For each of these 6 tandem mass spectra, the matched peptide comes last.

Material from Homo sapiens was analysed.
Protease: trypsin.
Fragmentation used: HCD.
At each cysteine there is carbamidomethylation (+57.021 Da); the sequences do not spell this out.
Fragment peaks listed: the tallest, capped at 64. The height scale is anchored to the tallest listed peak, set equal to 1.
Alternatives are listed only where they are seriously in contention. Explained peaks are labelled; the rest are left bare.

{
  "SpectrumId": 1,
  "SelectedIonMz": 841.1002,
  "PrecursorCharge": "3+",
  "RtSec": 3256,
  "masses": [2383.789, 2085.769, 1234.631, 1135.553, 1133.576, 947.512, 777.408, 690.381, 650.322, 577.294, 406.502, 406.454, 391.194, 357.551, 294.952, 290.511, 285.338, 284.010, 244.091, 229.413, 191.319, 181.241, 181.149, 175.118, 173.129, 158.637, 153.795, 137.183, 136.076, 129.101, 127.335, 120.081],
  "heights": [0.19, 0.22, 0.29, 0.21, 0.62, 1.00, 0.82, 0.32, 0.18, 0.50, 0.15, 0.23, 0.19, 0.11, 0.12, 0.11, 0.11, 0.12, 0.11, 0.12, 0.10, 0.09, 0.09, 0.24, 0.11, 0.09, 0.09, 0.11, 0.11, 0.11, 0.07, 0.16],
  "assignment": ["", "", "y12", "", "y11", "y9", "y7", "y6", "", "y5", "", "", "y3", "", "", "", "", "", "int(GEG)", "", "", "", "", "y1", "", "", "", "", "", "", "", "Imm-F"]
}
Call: EQGVKNIFVNGTTGEGLSLSVSER [highly likely, 90%]
Mods: none
Precursor mass error: -1.3 ppm
Measured neutral mass: 2520.279 Da
Residues whose order the peaks leave open: E1-T12, G14-E15, G16-L17, S20-V21, S22-E23

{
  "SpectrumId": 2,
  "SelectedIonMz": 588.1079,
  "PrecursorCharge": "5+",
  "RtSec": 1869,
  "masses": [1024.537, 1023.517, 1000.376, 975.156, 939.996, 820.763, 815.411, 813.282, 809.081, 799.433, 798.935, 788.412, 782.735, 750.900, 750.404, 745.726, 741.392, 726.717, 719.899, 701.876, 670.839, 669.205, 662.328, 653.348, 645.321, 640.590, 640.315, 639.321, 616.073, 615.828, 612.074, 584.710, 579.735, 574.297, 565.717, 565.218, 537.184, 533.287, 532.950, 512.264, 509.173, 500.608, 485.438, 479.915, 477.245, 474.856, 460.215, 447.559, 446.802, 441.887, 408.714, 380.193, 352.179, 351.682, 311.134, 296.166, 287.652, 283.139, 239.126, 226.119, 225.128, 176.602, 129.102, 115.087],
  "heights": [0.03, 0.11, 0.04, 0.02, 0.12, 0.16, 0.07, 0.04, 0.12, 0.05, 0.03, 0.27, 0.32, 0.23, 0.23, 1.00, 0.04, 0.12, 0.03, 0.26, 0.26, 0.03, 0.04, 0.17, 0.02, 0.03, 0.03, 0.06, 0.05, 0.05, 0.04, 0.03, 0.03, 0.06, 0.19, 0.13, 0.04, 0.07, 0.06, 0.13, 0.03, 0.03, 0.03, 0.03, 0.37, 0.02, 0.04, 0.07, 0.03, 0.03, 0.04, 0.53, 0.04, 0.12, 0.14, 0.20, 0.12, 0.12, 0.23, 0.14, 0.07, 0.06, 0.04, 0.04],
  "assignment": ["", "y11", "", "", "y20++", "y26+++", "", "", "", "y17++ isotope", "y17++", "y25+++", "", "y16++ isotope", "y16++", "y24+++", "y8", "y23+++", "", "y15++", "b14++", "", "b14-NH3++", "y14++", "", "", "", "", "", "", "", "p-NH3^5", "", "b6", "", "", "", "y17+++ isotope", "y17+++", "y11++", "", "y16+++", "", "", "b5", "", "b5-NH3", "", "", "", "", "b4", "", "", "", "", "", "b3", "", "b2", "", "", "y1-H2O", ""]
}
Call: PQGPPPQGGNKPQGPPPPGKPQGPPAQGGSK [highly likely, 90%]
Mods: none
Precursor mass error: -0.7 ppm
Measured neutral mass: 2935.503 Da
Residues whose order the peaks leave open: P1-Q2, G9-K11, P12-G14, P18-K20, P21-G23, P24-K31

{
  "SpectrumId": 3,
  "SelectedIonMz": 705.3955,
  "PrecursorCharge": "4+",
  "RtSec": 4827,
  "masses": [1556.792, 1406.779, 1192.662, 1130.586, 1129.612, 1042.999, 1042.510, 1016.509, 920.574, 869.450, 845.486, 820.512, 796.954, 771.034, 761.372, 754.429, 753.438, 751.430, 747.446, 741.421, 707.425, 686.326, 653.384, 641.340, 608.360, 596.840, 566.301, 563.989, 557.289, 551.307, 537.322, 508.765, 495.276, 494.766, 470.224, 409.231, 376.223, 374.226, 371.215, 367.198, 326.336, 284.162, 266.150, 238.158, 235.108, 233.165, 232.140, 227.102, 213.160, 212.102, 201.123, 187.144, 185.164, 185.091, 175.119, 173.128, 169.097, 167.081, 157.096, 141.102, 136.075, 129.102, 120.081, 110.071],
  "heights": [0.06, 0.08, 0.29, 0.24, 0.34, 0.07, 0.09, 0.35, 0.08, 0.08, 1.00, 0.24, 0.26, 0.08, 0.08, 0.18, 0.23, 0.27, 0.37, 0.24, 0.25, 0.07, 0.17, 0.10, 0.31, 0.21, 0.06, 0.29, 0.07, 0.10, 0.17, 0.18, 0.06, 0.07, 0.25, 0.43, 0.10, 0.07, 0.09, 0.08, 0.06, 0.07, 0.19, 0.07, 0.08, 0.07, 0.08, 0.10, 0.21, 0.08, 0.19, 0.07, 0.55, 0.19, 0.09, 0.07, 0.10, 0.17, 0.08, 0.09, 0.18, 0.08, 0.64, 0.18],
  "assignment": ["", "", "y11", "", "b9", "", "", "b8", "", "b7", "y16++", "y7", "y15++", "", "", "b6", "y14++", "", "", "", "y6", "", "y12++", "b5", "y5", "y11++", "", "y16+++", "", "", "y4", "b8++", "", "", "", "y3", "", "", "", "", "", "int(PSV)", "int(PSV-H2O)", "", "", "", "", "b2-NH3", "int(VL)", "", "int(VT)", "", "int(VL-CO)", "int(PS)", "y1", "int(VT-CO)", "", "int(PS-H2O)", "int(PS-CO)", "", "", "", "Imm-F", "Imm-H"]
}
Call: DKHLFIDFLPSVTLGDTVLVAKPHR [almost certain, 99%]
Mods: none
Precursor mass error: -0.4 ppm
Measured neutral mass: 2817.553 Da
Residues whose order the peaks leave open: D1-F5, V12-T13, G15-V18, P23-H24

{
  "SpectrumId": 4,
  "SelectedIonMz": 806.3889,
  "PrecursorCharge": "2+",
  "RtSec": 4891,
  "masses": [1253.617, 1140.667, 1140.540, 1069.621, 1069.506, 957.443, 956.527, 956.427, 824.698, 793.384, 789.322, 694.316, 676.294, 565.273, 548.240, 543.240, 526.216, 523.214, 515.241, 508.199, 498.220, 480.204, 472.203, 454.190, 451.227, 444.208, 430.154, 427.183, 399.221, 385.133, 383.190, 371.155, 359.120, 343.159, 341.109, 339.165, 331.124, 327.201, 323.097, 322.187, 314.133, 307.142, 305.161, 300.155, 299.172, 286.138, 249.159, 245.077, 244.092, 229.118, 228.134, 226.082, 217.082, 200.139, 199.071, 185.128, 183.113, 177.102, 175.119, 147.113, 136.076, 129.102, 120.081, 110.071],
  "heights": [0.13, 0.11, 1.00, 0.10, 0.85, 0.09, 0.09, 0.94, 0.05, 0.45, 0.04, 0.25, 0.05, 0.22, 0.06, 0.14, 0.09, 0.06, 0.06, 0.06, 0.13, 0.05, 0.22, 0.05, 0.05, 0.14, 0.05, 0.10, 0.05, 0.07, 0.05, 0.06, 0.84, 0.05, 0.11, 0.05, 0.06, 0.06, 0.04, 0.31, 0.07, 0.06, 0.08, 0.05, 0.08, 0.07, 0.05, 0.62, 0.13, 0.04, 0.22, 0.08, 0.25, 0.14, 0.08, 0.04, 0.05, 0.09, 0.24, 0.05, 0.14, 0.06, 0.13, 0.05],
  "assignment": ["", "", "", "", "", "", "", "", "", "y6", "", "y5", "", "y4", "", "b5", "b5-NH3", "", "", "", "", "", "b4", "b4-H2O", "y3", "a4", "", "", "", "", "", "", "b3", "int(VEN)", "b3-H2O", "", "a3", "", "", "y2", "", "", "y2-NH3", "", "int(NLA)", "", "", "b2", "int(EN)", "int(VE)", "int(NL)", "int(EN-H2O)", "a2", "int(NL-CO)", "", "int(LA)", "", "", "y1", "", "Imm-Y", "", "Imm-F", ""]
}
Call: DENLALYVENQ[Deamidated]FR [highly likely, 90%]; DENLALYVEN[Deamidated]QFR [less likely, 5%]
Localization is not certain.
Mods: deamidation on Q11
Precursor mass error: +3.5 ppm
Measured neutral mass: 1610.763 Da
Residues whose order the peaks leave open: D1-E2, L6-Y7

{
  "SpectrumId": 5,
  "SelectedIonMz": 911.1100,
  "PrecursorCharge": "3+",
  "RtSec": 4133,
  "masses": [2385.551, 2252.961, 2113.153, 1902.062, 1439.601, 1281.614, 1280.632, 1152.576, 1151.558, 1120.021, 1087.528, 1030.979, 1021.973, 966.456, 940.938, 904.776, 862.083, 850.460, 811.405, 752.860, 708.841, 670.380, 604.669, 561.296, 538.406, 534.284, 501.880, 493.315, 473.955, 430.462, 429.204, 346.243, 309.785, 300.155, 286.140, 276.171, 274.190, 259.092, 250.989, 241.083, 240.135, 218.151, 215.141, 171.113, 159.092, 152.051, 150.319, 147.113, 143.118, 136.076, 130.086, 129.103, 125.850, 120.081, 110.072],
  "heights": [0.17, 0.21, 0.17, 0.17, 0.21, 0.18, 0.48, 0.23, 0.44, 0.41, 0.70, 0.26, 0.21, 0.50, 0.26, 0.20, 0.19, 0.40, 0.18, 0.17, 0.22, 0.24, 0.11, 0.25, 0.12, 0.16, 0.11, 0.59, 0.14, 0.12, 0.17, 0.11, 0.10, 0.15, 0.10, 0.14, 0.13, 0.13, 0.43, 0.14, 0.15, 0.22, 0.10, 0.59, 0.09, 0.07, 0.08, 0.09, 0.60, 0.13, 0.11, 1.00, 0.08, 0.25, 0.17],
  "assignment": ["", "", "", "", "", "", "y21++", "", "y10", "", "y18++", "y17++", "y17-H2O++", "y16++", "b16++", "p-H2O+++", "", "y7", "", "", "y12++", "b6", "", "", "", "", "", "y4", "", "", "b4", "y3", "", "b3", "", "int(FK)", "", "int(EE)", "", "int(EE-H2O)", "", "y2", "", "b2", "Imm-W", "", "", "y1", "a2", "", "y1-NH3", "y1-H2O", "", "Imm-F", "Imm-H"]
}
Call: AVEEKIEWLESHQDADIEDFKAK with an M+1 precursor [highly likely, 90%]
Mods: none
Measured neutral mass: 2730.308 Da (M+1 peak)
Residues whose order the peaks leave open: A1-V2, W8-S11, H12-Q13, D14-D16, I17-D19

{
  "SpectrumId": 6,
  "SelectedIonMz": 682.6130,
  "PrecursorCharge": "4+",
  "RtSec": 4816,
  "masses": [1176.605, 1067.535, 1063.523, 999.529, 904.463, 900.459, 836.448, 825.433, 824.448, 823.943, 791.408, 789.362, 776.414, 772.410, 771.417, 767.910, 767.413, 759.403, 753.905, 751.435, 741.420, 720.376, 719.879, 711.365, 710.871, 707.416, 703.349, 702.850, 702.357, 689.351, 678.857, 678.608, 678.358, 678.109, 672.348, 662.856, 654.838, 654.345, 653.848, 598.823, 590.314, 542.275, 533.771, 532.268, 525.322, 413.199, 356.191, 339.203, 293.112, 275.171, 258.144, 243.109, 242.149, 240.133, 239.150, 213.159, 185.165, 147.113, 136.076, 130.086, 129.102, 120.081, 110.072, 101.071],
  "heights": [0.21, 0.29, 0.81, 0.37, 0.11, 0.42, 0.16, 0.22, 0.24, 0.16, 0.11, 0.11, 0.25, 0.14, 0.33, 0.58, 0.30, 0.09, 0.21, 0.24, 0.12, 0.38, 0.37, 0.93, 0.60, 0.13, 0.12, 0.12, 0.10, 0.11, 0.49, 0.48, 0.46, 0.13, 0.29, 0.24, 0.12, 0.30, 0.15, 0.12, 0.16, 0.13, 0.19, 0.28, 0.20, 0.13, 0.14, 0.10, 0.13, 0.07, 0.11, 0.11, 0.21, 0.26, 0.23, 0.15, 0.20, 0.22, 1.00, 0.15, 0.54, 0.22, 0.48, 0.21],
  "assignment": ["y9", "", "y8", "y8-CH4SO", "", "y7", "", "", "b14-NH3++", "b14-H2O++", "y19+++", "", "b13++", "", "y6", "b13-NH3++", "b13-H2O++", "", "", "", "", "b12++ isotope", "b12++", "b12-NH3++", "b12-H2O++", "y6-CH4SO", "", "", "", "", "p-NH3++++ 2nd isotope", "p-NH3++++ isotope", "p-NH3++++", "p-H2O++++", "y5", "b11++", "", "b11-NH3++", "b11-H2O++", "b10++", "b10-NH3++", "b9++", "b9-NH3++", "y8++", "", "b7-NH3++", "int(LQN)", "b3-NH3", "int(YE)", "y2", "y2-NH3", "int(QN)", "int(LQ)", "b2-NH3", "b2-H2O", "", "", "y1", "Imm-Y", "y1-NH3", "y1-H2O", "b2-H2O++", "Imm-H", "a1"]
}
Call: QKVDAYHLQLQNLLYEVM[Oxidation]HLQK [almost certain, 99%]
Mods: oxidation on M18
Precursor mass error: +0.5 ppm
Measured neutral mass: 2726.423 Da
Residues whose order the peaks leave open: Q1-V3, D4-Q9, M18-L20